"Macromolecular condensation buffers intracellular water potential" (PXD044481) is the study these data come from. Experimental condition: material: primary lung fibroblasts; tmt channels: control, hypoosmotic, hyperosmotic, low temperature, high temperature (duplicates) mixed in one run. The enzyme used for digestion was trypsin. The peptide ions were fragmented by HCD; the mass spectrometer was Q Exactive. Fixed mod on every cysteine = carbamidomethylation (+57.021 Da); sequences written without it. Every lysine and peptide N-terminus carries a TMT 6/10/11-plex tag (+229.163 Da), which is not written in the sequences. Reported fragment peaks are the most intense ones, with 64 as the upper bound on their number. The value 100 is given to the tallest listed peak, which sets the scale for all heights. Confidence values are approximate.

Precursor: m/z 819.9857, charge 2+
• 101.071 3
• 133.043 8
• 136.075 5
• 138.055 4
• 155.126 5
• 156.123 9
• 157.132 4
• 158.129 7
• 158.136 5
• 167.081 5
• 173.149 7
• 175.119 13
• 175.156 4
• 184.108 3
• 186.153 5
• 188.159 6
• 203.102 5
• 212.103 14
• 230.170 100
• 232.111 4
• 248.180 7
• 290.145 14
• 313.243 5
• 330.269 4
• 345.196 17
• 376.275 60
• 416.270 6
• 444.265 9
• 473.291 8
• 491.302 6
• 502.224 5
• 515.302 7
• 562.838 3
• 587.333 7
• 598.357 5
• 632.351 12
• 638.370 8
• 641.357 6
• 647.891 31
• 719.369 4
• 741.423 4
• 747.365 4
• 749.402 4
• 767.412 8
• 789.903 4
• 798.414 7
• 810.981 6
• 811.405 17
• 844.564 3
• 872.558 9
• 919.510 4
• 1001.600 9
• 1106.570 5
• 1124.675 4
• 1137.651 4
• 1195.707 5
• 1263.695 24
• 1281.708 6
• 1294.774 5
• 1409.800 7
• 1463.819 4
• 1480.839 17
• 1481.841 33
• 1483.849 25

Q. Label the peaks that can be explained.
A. 230.17 whole tag | 345.20 b1 | 376.28 y1 | 416.27 a2 | 444.27 b2 | 473.29 y2-18 | 491.30 y2 | 515.30 b3 | 562.84 y5^2 | 598.36 y6^2 | 632.35 b7^2 | 638.37 y3 | 647.89 y7^2 | 749.40 y4-18 | 767.41 y4 | 810.98 precursor-18^2 | 844.56 a4 | 872.56 b4 | 1001.60 b5 | 1124.68 y5 | 1195.71 y6 | 1263.70 b7 | 1294.77 y7

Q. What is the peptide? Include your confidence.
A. DVAKEFDK
ID confidence: 0.99
Runners-up: none found

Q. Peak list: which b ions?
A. b1, b2, b3, b4, b5 and b7.

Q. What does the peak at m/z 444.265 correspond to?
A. The annotation at m/z 444.265 is b2, which stands for the first 2 residues (DV), charge 1+.

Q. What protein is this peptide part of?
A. Reticulocalbin-3 (Rcn3, Q8BH97), residues 63 to 70.

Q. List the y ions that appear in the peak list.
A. y1, y2, y3, y4, y5, y6 and y7.